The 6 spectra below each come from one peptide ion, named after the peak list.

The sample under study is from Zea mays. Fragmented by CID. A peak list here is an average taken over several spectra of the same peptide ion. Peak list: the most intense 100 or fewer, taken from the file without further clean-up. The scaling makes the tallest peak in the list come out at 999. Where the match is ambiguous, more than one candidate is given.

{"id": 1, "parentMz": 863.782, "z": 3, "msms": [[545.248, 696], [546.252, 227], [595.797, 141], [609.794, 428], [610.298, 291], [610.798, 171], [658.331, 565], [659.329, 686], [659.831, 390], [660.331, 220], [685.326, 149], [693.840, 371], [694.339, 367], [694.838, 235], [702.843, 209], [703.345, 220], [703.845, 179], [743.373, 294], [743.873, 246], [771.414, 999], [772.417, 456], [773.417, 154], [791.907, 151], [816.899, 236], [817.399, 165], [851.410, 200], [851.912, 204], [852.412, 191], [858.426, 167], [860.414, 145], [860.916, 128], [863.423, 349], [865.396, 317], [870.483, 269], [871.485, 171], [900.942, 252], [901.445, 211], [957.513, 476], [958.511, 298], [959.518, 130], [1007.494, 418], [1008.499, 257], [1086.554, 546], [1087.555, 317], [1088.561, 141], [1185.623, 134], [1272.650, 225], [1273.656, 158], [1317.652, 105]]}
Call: VAWALTHNNPNVSVESVILPDGEK
Assignment confidence: 0.90
Other candidates: none close
Residues the ladder does not order: V1-N9, P10-N11, P20-K24
Identified fragments:
545.248 → y5
546.252 → y5 13C
609.794 → b11++
610.298 → b11++ 13C
610.798 → b11++ 13C2
658.331 → y6
659.329 → b12++
659.831 → b12++ 13C
660.331 → b12++ 13C2
693.840 → b13-H2O++
694.339 → b13-H2O++ 13C
694.838 → b13-H2O++ 13C2
702.843 → b13++
703.345 → b13++ 13C
703.845 → b13++ 13C2
771.414 → y7
772.417 → y7 13C
773.417 → y7 13C2
791.907 → y15++
816.899 → b15++
817.399 → b15++ 13C
851.410 → b16-H2O++
851.912 → b16-H2O++ 13C
852.412 → b16-H2O++ 13C2
860.414 → b16++
860.916 → b16++ 13C
870.483 → y8
871.485 → y8 13C
900.942 → b17-H2O++
901.445 → b17-H2O++ 13C
957.513 → y9
958.511 → y9 13C
959.518 → y9 13C2
1007.494 → b9
1008.499 → b9 13C
1086.554 → y10
1087.555 → y10 13C
1088.561 → y10 13C2
1185.623 → y11
1272.650 → y12
1273.656 → y12 13C
1317.652 → b12

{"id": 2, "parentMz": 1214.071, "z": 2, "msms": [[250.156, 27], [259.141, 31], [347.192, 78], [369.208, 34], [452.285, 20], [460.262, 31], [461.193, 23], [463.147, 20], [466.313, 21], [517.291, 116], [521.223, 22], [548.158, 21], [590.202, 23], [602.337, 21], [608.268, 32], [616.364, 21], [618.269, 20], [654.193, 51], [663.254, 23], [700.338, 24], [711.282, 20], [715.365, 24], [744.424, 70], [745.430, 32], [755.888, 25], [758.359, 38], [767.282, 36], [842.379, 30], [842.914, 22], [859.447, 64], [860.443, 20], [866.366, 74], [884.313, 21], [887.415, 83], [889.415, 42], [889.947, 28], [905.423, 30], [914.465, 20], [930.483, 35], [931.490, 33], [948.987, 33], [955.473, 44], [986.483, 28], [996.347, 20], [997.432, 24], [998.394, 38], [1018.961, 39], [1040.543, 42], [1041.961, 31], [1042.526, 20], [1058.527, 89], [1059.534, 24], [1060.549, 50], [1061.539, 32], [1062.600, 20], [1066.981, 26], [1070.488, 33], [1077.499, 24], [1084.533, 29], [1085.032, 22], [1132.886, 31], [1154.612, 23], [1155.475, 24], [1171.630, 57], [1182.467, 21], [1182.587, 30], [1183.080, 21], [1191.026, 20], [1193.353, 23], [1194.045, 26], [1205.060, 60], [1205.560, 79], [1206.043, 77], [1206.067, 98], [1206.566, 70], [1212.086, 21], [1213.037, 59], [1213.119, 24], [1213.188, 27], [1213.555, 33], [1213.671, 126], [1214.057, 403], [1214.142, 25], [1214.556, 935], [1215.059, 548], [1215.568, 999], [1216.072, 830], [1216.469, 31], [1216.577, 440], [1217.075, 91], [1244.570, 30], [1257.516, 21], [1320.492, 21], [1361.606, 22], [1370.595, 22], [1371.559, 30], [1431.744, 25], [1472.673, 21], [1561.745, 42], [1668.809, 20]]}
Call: YLNSEC[+57.0215]VMQMLQADQVGLAEK
Assignment confidence: 0.99
Other candidates: none close
Residues the ladder does not order: Y1-N3, S4-C6, Q9-M10, A19-K21
Identified fragments:
259.141 → b2-H2O
347.192 → y3
460.262 → y4
461.193 → b4-NH3
517.291 → y5
616.364 → y6
744.424 → y7
745.430 → y7 13C
767.282 → b6
859.447 → y8
860.443 → y8 13C
866.366 → b7
930.483 → y9
931.490 → y9 13C
997.432 → b8
1018.961 → y18++
1040.543 → y10-H2O
1058.527 → y10
1059.534 → y10 13C
1066.981 → y19-H2O++
1154.612 → y11-NH3
1171.630 → y11
1205.060 → precursor-H2O++
1205.560 → precursor-H2O++ 13C
1206.043 → precursor-H2O++ 13C2
1206.067 → precursor-H2O++ 13C2
1206.566 → precursor-H2O++ 13C3
1214.057 → precursor++
1214.556 → precursor++ 13C
1215.059 → precursor++ 13C2
1215.568 → precursor++ 13C3
1561.745 → y14

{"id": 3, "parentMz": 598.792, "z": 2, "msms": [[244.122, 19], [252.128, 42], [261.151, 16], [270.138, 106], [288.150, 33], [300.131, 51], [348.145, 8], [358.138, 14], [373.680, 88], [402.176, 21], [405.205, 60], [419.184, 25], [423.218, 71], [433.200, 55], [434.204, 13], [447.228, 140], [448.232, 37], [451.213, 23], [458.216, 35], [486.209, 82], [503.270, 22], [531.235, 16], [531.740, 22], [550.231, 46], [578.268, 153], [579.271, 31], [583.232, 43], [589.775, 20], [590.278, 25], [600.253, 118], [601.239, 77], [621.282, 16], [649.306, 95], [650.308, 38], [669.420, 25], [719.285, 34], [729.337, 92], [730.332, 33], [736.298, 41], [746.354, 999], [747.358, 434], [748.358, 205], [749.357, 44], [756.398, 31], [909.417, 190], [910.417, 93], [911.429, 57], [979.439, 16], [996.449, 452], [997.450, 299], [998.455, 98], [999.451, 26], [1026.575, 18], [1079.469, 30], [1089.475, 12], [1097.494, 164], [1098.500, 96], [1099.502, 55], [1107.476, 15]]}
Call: VTSYPAMWNK
Assignment confidence: 0.99
Other candidates: none close
Residues the ladder does not order: N9-K10
Identified fragments:
244.122 → y2-NH3
261.151 → y2
270.138 → b3-H2O
288.150 → b3
300.131 → PAM internal
348.145 → SYP internal
373.680 → y6++
419.184 → SYPA internal
423.218 → a4
433.200 → b4-H2O
434.204 → b4-H2O 13C
447.228 → y3
448.232 → y3 13C
451.213 → b4
486.209 → PAMW internal
578.268 → y4
579.271 → y4 13C
589.775 → precursor-H2O++
590.278 → precursor-H2O++ 13C
600.253 → PAMWN internal
649.306 → y5
650.308 → y5 13C
729.337 → y6-NH3
730.332 → y6-NH3 13C
746.354 → y6
747.358 → y6 13C
748.358 → y6 13C2
749.357 → y6 13C3
909.417 → y7
910.417 → y7 13C
911.429 → y7 13C2
996.449 → y8
997.450 → y8 13C
998.455 → y8 13C2
999.451 → y8 13C3
1097.494 → y9
1098.500 → y9 13C
1099.502 → y9 13C2

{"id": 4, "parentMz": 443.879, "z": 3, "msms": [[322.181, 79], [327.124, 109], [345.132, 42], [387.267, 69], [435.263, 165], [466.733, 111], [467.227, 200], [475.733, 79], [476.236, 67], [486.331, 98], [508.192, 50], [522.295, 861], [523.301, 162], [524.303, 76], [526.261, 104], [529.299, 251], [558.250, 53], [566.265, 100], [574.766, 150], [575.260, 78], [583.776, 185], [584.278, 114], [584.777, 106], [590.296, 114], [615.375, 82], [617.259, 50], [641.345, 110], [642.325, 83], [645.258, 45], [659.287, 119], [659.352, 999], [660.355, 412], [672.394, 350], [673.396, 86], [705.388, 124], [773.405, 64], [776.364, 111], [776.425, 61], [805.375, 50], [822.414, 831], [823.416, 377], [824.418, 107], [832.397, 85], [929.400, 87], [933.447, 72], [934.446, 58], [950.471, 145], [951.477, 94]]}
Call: YDTQYHSLFR
Assignment confidence: 0.99
Other candidates: none close
Residues the ladder does not order: F9-R10
Identified fragments:
322.181 → y2
327.124 → DTQ-H2O internal
345.132 → DTQ internal
435.263 → y3
466.733 → y7-H2O++
467.227 → y7-NH3++
475.733 → y7++
476.236 → y7++ 13C
508.192 → b4
522.295 → y4
523.301 → y4 13C
524.303 → y4 13C2
526.261 → y8++
574.766 → y9-H2O++
575.260 → y9-NH3++
583.776 → y9++
584.278 → y9++ 13C
584.777 → y9++ 13C2
641.345 → y5-H2O
642.325 → y5-NH3
659.352 → y5
660.355 → y5 13C
805.375 → y6-NH3
822.414 → y6
823.416 → y6 13C
824.418 → y6 13C2
933.447 → y7-NH3
934.446 → y7-NH3 13C
950.471 → y7
951.477 → y7 13C

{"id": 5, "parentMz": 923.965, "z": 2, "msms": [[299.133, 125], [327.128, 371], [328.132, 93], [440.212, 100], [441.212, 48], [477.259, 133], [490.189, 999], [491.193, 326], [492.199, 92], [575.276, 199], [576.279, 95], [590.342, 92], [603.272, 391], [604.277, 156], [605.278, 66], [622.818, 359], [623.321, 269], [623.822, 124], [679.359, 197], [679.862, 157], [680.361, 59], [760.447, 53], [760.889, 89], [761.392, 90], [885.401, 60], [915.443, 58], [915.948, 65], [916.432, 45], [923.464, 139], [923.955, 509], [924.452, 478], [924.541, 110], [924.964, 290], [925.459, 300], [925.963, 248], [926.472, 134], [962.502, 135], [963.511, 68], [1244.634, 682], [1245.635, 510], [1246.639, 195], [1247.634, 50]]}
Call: YYYLPNASDAVISAATK
Assignment confidence: 0.90
Other candidates: none close
Residues the ladder does not order: P5-A7, S8-D9, A10-V11, S13-K17
Identified fragments:
299.133 → a2
327.128 → b2
328.132 → b2 13C
440.212 → YYL internal
441.212 → YYL internal 13C
477.259 → y5
490.189 → b3
491.193 → b3 13C
492.199 → b3 13C2
575.276 → a4
576.279 → a4 13C
590.342 → y6
603.272 → b4
604.277 → b4 13C
605.278 → b4 13C2
622.818 → y13++
623.321 → y13++ 13C
623.822 → y13++ 13C2
679.359 → y14++
679.862 → y14++ 13C
680.361 → y14++ 13C2
760.447 → y8
760.889 → y15++
761.392 → y15++ 13C
885.401 → b7
915.443 → precursor-NH3++
915.948 → precursor-NH3++ 13C
923.955 → precursor++
924.452 → precursor++ 13C
924.964 → precursor++ 13C2
925.459 → precursor++ 13C3
962.502 → y10
963.511 → y10 13C
1244.634 → y13
1245.635 → y13 13C
1246.639 → y13 13C2
1247.634 → y13 13C3

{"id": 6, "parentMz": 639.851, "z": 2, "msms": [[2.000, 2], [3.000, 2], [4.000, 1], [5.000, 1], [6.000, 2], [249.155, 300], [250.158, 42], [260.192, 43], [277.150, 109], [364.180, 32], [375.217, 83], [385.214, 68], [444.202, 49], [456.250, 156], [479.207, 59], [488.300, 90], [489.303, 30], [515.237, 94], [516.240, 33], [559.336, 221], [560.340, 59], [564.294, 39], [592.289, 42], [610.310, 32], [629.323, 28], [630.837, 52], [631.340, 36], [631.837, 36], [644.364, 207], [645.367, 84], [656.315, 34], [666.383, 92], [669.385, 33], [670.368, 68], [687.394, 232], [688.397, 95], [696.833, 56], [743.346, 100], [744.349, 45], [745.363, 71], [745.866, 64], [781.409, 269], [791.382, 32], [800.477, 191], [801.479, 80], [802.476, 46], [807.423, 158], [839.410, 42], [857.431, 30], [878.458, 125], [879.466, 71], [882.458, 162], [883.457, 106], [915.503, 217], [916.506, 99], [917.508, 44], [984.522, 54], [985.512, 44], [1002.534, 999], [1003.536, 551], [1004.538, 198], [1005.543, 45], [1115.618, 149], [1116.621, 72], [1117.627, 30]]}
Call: YLSDLQALDLK
Assignment confidence: 0.99
Other candidates: none close
Residues the ladder does not order: L10-K11
Identified fragments:
249.155 → a2
250.158 → a2 13C
260.192 → y2
277.150 → b2
364.180 → b3
375.217 → y3
444.202 → SDLQ internal
479.207 → b4
488.300 → y4
489.303 → y4 13C
559.336 → y5
560.340 → y5 13C
564.294 → a5
592.289 → b5
630.837 → precursor-H2O++
631.340 → precursor-H2O++ 13C
631.837 → precursor-H2O++ 13C2
669.385 → y6-H2O
670.368 → y6-NH3
687.394 → y6
688.397 → y6 13C
791.382 → b7
800.477 → y7
801.479 → y7 13C
802.476 → y7 13C2
915.503 → y8
916.506 → y8 13C
917.508 → y8 13C2
984.522 → y9-H2O
985.512 → y9-NH3
1002.534 → y9
1003.536 → y9 13C
1004.538 → y9 13C2
1005.543 → y9 13C3
1115.618 → y10
1116.621 → y10 13C
1117.627 → y10 13C2